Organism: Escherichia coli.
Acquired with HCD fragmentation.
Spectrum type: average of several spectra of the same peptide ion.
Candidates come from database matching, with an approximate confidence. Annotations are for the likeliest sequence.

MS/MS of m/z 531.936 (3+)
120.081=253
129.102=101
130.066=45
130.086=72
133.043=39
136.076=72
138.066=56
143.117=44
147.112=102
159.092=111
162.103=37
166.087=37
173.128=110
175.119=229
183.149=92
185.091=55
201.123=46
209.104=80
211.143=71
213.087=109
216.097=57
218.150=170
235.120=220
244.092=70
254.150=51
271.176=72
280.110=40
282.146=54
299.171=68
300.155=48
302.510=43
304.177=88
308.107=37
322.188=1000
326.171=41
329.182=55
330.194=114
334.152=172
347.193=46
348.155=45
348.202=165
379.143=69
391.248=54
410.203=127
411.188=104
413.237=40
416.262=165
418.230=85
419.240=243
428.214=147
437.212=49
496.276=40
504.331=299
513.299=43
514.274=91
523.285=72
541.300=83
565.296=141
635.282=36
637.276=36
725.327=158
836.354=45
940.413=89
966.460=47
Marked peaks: 120.081 = imm(F), 129.102 = y1-H2O, 130.086 = y1-NH3, 133.043 = imm(C(cam)), 147.112 = y1, 201.123 = y2-NH3, 218.150 = y2, 271.176 = a3, 282.146 = b3-NH3, 299.171 = b3, 300.155 = GLE internal, 329.182 = y3-H2O, 347.193 = y3, 348.155 = FAE internal, 379.143 = C[+57.0215]FA internal, 410.203 = b4-H2O, 411.188 = b4-NH3, 413.237 = GLEI internal, 418.230 = y4, 428.214 = b4, 513.299 = a5, 523.285 = b5-H2O, 541.300 = b5, 565.296 = y5, 725.327 = y6, 836.354 = y7-NH3, 940.413 = y8
Proposed sequence: QGLEIISQC[+57.0215]FAEAK
ID confidence: high, 99%
Calculated mass: 1592.7868 Da | Backbone bonds with an ion: 10 of 13 | Residues whose order the peaks leave open: Q1-L3, S7-Q8